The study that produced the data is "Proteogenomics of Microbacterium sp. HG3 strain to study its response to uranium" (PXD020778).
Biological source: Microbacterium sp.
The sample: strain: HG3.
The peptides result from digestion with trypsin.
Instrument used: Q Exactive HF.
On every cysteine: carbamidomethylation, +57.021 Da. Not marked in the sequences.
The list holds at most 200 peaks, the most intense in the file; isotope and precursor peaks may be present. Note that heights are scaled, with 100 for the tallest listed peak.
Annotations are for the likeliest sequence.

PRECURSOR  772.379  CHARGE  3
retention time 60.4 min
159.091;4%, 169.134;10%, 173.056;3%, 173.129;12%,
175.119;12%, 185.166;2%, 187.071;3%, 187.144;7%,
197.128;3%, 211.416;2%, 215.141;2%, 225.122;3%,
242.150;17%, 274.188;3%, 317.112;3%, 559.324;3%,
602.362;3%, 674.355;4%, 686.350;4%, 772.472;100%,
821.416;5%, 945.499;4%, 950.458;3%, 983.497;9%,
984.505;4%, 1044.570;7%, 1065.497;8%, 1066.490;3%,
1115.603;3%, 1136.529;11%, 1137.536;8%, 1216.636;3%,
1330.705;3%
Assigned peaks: {"242.150": "b(2)", "175.119": "y(1)", "1136.529": "y(10)", "169.134": "PV-CO internal", "983.497": "b(9)", "1137.536": "y(10) isotope", "1065.497": "y(9)", "821.416": "y(7)", "674.355": "y(6)", "984.505": "b(9) isotope", "559.324": "y(5)", "225.122": "b(2)-NH3", "197.128": "PV internal", "187.071": "GE internal", "950.458": "y(8)"}
Interpretation: LQAAERGEQPVADEFDEALAR (90%)
Theoretical neutral mass: 2314.1190 Da
Backbone bonds with an ion: 9 of 20
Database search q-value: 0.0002
Measured neutral mass: 2314.115 Da
Residues whose order the peaks leave open: L1-Q2, A3-Q9, P10-V11, E17-A20